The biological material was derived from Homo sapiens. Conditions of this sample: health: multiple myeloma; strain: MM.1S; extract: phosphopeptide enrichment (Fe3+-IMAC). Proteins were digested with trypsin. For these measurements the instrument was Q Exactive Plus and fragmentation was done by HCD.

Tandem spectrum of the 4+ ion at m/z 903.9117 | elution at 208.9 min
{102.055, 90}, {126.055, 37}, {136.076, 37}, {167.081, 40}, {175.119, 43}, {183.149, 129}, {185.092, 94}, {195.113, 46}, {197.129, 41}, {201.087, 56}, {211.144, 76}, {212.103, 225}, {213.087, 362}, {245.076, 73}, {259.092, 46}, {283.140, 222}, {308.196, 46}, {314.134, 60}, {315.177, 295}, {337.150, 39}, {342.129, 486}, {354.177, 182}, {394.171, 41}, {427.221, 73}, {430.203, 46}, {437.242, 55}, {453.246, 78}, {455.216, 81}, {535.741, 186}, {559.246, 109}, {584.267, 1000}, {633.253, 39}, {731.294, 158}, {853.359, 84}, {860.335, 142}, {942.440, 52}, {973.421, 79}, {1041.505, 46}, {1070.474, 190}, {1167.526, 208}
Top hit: LGLGIDEDEVAAEEPNAAVPDEIPPLEGDEDAS(ph)R [high, 90%]
Mods: phosphorylation on S33
Chemical formula: C149H235N38O64P
Explained intensity: 92%
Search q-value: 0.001
Protein match: Heat shock protein HSP 90-beta (HSP90AB1, P08238)
Species: Homo sapiens
Observed mass: 3611.618 Da
Peak annotations: Imm-E 102.06 | y1 175.12 | int(IP-CO) 183.15 | int(PD-CO) 185.09 | int(PP) 195.11 | int(VP) 197.13 | int(AE) 201.09 | int(IP) 211.14 | int(PN) 212.10 | int(PD) 213.09 | int(DE) 245.08 | int(EE) 259.09 | int(PNA) 283.14 | int(IPP) 308.20 | y3-H3PO4 315.18 | int(PDE) 342.13 | int(PNAA) 354.18 | y4-H3PO4 430.20 | int(EIPP) 437.24 | int(PNAAV) 453.25 | int(PDEI) 455.22 | y10-H3PO4++ 535.74 | y5-H3PO4 559.25 | y11-H3PO4++ 584.27 | y11++ 633.25 | y7-H3PO4 731.29 | y8-H3PO4 860.34 | b9 942.44 | y9-H3PO4 973.42 | b10 1041.51 | y10-H3PO4 1070.47 | y11-H3PO4 1167.53